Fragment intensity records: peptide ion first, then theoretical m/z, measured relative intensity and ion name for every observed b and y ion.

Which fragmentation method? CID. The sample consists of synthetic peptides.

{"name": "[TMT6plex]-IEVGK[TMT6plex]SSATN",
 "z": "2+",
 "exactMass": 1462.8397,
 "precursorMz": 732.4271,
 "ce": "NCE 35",
 "peakList": [[666.400, 999, "b9²⁺"], [615.877, 569, "b8²⁺"], [472.297, 320, "b2"], [580.358, 270, "b7²⁺"], [571.365, 200, "b3"], [1121.600, 200, "y9"], [536.842, 190, "b6²⁺"], [343.254, 170, "b1"], [493.326, 170, "b5²⁺"], [992.557, 170, "y8"], [893.489, 160, "y7"], [628.387, 50, "b4"], [479.210, 40, "y5"], [561.304, 40, "y9²⁺"], [985.645, 40, "b5"], [418.737, 30, "y6²⁺"], [836.468, 30, "y6"], [392.178, 20, "y4"], [447.248, 20, "y7²⁺"], [496.782, 20, "y8²⁺"], [1072.677, 20, "b6"], [1230.746, 20, "b8"]]}

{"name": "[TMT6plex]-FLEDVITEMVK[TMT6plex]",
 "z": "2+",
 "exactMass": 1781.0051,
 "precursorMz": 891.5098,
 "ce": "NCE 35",
 "peakList": [[734.392, 999, "b4"], [1048.627, 609, "y7"], [735.427, 420, "y4"], [836.475, 410, "y5"], [833.461, 390, "b5"], [949.559, 340, "y6"], [946.545, 310, "b6"], [376.276, 290, "y1"], [606.385, 270, "y3"], [1406.744, 230, "b10"], [377.239, 220, "b1"], [1163.654, 220, "y8"], [619.365, 210, "b3"], [1176.635, 190, "b8"], [1405.781, 160, "y10"], [1292.697, 150, "y9"], [1307.675, 140, "b9"], [475.344, 130, "y2"], [490.323, 130, "b2"], [1047.592, 100, "b7"]]}

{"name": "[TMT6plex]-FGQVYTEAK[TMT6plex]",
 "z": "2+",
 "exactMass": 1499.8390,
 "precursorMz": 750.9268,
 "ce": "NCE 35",
 "peakList": [[840.466, 999, "y5"], [447.313, 829, "y2"], [661.387, 679, "b4"], [1054.541, 639, "b7"], [1125.578, 639, "b8"], [562.319, 619, "b3"], [1124.615, 490, "y8"], [677.403, 480, "y4"], [939.535, 420, "y6"], [376.276, 350, "y1"], [824.450, 320, "b5"], [377.239, 300, "b1"], [925.498, 210, "b6"], [576.355, 160, "y3"], [434.260, 150, "b2"], [534.300, 140, "y7²⁺"], [1067.593, 100, "y7"]]}

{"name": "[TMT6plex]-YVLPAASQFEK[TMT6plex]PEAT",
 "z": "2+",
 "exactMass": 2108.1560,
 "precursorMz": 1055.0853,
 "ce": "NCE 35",
 "peakList": [[846.990, 999, "b11²⁺"], [995.556, 597, "b14²⁺"], [903.498, 539, "y6"], [1504.785, 310, "y12"], [960.038, 287, "b13²⁺"], [605.386, 241, "b3"], [492.302, 218, "b2"], [931.545, 126, "b7"], [774.456, 103, "y5"], [393.234, 92, "b1"], [702.439, 80, "b4"], [1617.869, 80, "y13"], [752.896, 69, "y12²⁺"], [844.513, 69, "b6"], [1336.695, 69, "y10"], [773.476, 57, "b5"], [895.516, 57, "b12²⁺"], [1265.657, 57, "y9"], [1335.715, 57, "b10"], [1206.672, 46, "b9"], [809.438, 34, "y13²⁺"], [1059.604, 23, "b8"], [1178.625, 23, "y8"], [1692.973, 23, "b11"], [1716.937, 11, "y14"]]}

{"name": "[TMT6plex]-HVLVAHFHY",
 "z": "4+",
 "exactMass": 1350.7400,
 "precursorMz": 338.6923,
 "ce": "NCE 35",
 "peakList": [[443.732, 999, "y7²⁺"], [367.229, 969, "b1"], [390.896, 809, "b8³⁺"], [466.298, 599, "b2"], [329.180, 519, "y8³⁺"], [296.157, 509, "y7³⁺"], [387.190, 500, "y6²⁺"], [182.081, 450, "y1"], [184.118, 330, "b1²⁺"], [290.194, 320, "b3²⁺"], [493.266, 280, "y8²⁺"], [517.311, 230, "b7²⁺"], [302.137, 220, "y4²⁺"], [375.247, 180, "b5²⁺"], [579.382, 150, "b3"], [674.305, 150, "y5"], [233.608, 100, "y3²⁺"], [603.267, 50, "y4"], [319.140, 40, "y2"], [678.450, 30, "b4"], [749.487, 30, "b5"], [773.373, 30, "y6"], [225.440, 10, "y5³⁺"], [258.462, 10, "y6³⁺"], [345.210, 10, "b7³⁺"]]}

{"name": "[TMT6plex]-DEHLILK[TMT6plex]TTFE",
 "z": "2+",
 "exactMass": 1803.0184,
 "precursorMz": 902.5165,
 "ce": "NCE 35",
 "peakList": [[837.467, 999, "b5"], [654.408, 959, "b7²⁺"], [724.383, 869, "b4"], [967.566, 829, "y6"], [828.990, 819, "b10²⁺"], [755.456, 779, "b9²⁺"], [854.482, 669, "y5"], [1080.650, 669, "y7"], [345.197, 549, "b1"], [611.299, 500, "b3"], [1193.734, 400, "y8"], [474.240, 370, "b2"], [1330.793, 370, "y9"], [950.551, 360, "b6"], [1459.836, 280, "y10"], [704.932, 230, "b8²⁺"], [730.422, 90, "y10²⁺"], [665.900, 40, "y9²⁺"], [1307.809, 30, "b7"], [419.237, 20, "b5²⁺"], [497.224, 20, "y4"], [540.829, 20, "y7²⁺"], [427.745, 10, "y5²⁺"], [484.287, 10, "y6²⁺"], [597.371, 10, "y8²⁺"]]}

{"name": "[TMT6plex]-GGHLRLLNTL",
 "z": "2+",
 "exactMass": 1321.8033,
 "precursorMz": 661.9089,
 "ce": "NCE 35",
 "peakList": [[596.362, 999, "b9²⁺"], [545.838, 815, "b8²⁺"], [488.816, 552, "b7²⁺"], [375.732, 447, "b5²⁺"], [481.272, 368, "b3"], [594.356, 289, "b4"], [573.361, 210, "y5"], [729.462, 184, "y6"], [842.546, 184, "y7"], [432.274, 158, "b6²⁺"], [750.457, 131, "b5"], [976.625, 131, "b7"], [979.605, 131, "y8"], [344.213, 105, "b2"], [1036.626, 105, "y9"], [287.192, 79, "b1"], [1090.668, 79, "b8"], [490.306, 53, "y8²⁺"], [863.541, 53, "b6"], [233.150, 26, "y2"], [460.277, 26, "y4"], [518.817, 26, "y9²⁺"]]}

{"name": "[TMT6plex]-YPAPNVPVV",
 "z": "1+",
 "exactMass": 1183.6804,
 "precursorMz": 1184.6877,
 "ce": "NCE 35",
 "peakList": [[871.488, 999, "b6"], [772.419, 320, "b5"], [792.461, 310, "y8"], [1067.609, 270, "b8"], [561.323, 230, "b3"], [624.372, 110, "y6"], [393.234, 100, "b1"], [490.286, 30, "b2"], [968.540, 20, "b7"], [658.376, 10, "b4"]]}

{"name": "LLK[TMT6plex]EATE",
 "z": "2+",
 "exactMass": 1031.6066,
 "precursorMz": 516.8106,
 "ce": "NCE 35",
 "peakList": [[460.269, 999, "y6²⁺"], [443.284, 490, "b6²⁺"], [784.513, 400, "b5"], [249.108, 240, "y2"], [584.433, 140, "b3"], [403.727, 130, "y5²⁺"], [806.446, 120, "y5"], [227.175, 110, "b2"], [392.760, 110, "b5²⁺"], [713.476, 80, "b4"], [357.242, 70, "b4²⁺"], [449.188, 70, "y4"], [320.145, 60, "y3"], [885.561, 40, "b6"], [148.060, 20, "y1"]]}

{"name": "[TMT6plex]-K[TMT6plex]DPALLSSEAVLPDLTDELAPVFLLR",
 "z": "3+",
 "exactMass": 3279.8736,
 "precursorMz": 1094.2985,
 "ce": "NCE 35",
 "peakList": [[785.466, 999, "b11²⁺"], [842.008, 929, "b12²⁺"], [1598.879, 659, "y14"], [735.932, 599, "b10²⁺"], [1269.209, 280, "b20²⁺"], [744.477, 260, "y6"], [799.508, 200, "b3"], [700.414, 180, "b9²⁺"], [1057.641, 180, "y9"], [1233.691, 180, "b19²⁺"], [1004.590, 150, "b15²⁺"], [815.514, 130, "y7"], [702.455, 120, "b2"], [1683.009, 120, "b12"], [1711.963, 110, "y15"], [1273.715, 100, "y11"], [928.598, 90, "y8"], [856.485, 80, "y15²⁺"], [548.355, 70, "y4"], [1172.667, 70, "y10"], [1055.114, 60, "b16²⁺"], [1112.627, 60, "b17²⁺"], [1440.804, 60, "b23²⁺"], [1811.031, 60, "y16"], [351.731, 50, "b2²⁺"], [408.261, 50, "y7²⁺"], [1553.888, 50, "b25²⁺"], [635.892, 40, "b8²⁺"], [948.048, 40, "b14²⁺"], [1177.149, 40, "b18²⁺"], [1270.777, 40, "b8"], [1386.799, 40, "y12"], [1569.925, 40, "b11"], [435.776, 30, "b4²⁺"], [592.376, 30, "b7²⁺"], [870.545, 30, "b4"], [983.629, 30, "b5"], [1006.059, 30, "y18²⁺"], [1049.575, 30, "y19²⁺"], [1470.857, 30, "b10"], [1497.346, 30, "b24²⁺"], [492.318, 20, "b5²⁺"], [529.324, 20, "y9²⁺"], [548.860, 20, "b6²⁺"], [587.428, 20, "b1"], [890.535, 20, "b13²⁺"], [941.538, 20, "y17²⁺"], [1096.713, 20, "b6"], [400.258, 10, "b3²⁺"], [647.424, 10, "y5"], [751.417, 10, "y13²⁺"], [1317.736, 10, "b21²⁺"], [1399.820, 10, "b9"]]}

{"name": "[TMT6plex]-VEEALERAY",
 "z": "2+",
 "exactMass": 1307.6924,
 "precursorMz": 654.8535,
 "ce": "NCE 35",
 "peakList": [[528.798, 999, "b7²⁺"], [900.488, 599, "b6"], [587.324, 529, "b3"], [771.445, 529, "b5"], [722.383, 480, "y6"], [980.468, 470, "y8"], [409.219, 370, "y3"], [851.426, 340, "y7"], [458.281, 280, "b2"], [564.317, 260, "b8²⁺"], [658.361, 250, "b4"], [329.239, 170, "b1"], [538.262, 150, "y4"], [253.118, 40, "y2"], [269.635, 40, "y4²⁺"]]}

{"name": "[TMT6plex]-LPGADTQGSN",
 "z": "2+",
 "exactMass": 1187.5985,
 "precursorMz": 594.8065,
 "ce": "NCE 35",
 "peakList": [[343.254, 999, "b1"], [846.359, 859, "y9"], [912.499, 410, "b7"], [568.366, 310, "b4"], [784.440, 190, "b6"], [506.221, 140, "y5"], [277.114, 130, "y3"], [1056.552, 130, "b9"], [683.393, 120, "b5"], [969.520, 120, "b8"], [405.173, 90, "y4"], [621.247, 80, "y6"], [497.328, 60, "b3"], [749.306, 60, "y8"], [220.093, 40, "y2"], [440.307, 30, "b2"], [692.285, 20, "y7"]]}